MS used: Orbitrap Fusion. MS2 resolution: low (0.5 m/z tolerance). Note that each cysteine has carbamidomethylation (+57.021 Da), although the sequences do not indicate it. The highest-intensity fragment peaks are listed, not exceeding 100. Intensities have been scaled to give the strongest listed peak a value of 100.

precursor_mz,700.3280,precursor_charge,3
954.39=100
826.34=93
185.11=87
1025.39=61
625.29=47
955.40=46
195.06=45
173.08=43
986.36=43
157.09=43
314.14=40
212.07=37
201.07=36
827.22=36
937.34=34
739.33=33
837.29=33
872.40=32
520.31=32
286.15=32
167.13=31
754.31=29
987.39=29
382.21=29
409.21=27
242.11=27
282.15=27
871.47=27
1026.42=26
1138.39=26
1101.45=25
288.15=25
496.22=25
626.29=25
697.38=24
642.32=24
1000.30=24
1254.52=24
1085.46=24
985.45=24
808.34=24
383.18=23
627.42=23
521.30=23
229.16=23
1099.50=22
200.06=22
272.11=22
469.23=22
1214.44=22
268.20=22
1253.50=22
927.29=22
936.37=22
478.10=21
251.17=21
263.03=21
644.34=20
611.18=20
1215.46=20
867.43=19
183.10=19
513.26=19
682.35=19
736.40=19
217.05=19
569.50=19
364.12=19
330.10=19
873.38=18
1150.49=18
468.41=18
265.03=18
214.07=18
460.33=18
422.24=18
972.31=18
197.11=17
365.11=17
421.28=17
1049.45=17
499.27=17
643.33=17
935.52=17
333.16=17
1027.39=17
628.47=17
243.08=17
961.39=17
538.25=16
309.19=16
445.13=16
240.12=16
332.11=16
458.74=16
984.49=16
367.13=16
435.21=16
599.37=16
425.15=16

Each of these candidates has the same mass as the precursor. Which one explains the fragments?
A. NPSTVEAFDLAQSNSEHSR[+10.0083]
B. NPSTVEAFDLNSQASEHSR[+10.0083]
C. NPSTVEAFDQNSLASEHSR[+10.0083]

Option A: NPSTVEAFDLAQSNSEHSR[+10.0083].

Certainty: secure, 99%
Peak assignments: y1-H2O = 167.13; y1 = 185.11; b2-NH3 = 195.06; b2 = 212.07; y2 = 272.11; y3 = 409.21; b5 = 499.27; y9^2+ = 513.26; y4 = 538.25; y5 = 625.29; y5 isotope = 626.29; y13^2+ = 736.40; y6 = 739.33; y7-H2O = 808.34; y7 = 826.34; y7 isotope = 827.22; y8-H2O = 936.37; y8-NH3 = 937.34; y8 = 954.39; y8 isotope = 955.40; b9 = 961.39; y9 = 1025.39; y9 isotope = 1026.42; y11 = 1253.50